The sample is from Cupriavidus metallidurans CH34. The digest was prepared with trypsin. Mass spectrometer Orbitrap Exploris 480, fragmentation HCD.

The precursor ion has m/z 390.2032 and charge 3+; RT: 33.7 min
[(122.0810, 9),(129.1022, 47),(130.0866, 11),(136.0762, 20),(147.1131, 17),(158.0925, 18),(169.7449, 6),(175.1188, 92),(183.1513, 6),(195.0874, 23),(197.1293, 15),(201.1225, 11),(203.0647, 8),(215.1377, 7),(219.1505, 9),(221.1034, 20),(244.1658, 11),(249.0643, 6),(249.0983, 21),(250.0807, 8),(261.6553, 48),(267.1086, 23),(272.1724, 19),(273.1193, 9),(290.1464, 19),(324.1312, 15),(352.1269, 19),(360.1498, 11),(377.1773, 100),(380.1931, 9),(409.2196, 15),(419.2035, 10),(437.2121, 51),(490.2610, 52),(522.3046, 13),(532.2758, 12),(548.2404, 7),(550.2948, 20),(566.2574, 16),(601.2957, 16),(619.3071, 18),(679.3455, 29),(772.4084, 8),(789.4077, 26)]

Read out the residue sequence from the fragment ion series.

The uncharged mass of the precursor at m/z 390.2032 (3+) is 1167.588 Da.

Start at 19.018 (water plus a proton) and follow the y series from the C-terminus:
y1 175.1188: +156.1010 = R
y2 290.1464: +115.0276 = D
y3 377.1773: +87.0309 = S
y4 490.2610: +113.0837 = L/I
y5 619.3071: +129.0461 = E
y7 789.4077: +170.1006 = possibly A + V, or G + L/I
Last y ion to whole peptide (MH+): 379.19 = a gap of unknown composition

With a proton (1.007) as the starting point, the b ladder from the N-terminus reads:
b? 380.1931: +379.1858 = a gap of unknown composition
b? 437.2121: +57.0190 = G
b? 550.2948: +113.0827 = L/I
b? 679.3455: +129.0507 = E

Putting the steps together: {379.1858}GLELSDR. This is not a full sequence. Read L as L or I.

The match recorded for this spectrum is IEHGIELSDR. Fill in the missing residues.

IEH accounts for the 379.1858 gap (calc. 379.186).
The whole peptide comes to 1167.588 Da, against 1167.588 measured.

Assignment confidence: secure, 99%
Peak identities:
158.09: y1-NH3
175.12: y1
195.09: int. HG
201.12: int. LS
203.06: int. SD
215.14: a2
249.10: int. EH-H2O
267.11: int. EH
273.12: y2-NH3
290.15: y2
324.13: int. EHG
360.15: y3-NH3
377.18: y3
380.19: b3
409.22: a4
419.20: b4-H2O
437.21: b4
490.26: y4
522.30: a5
550.29: b5
601.30: y5-H2O
619.31: y5
679.35: b6
789.41: y7